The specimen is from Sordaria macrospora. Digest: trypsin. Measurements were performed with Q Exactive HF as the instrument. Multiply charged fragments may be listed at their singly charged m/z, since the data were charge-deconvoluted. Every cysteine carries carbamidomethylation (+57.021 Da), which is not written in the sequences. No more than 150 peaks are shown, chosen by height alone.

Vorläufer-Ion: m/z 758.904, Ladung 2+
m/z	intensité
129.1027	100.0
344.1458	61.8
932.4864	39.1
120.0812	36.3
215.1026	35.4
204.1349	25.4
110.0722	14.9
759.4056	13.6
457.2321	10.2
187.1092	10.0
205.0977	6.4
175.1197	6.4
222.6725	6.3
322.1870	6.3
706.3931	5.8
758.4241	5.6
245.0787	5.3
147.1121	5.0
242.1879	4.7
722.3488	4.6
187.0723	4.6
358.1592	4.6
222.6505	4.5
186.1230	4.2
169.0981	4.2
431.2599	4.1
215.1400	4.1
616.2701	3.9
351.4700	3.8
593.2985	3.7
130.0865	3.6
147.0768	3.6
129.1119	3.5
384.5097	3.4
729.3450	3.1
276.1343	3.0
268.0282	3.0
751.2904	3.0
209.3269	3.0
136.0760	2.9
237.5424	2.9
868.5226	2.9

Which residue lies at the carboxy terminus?
Lysine, written K.

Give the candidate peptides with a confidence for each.
VDELKPEFQNIGK (confidence 99%)

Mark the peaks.
| m/z | ion |
|---|---|
| 147.11 | y1+ |
| 204.13 | y2+ |
| 431.26 | y4+ |
| 706.39 | y6+ |
| 932.49 | y8+ |
| 215.10 | b2+ |
| 344.15 | b3+ |
| 457.23 | b4+ |
| 129.10 | y1-H2O+ |
| 130.09 | y1-NH3+ |
| 186.12 | y2-H2O+ |
| 187.11 | a2+ |
| 242.19 | int(LK) |
| 245.08 | int(DE) |
| 276.13 | int(FQ) |
| 358.16 | int(DEL) |
| 616.27 | int(PEFQN) |
| 120.08 | imm. F |

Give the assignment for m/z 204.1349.
m/z 204.1349 represents y2+, namely the last 2 residues (GK), charge 1+.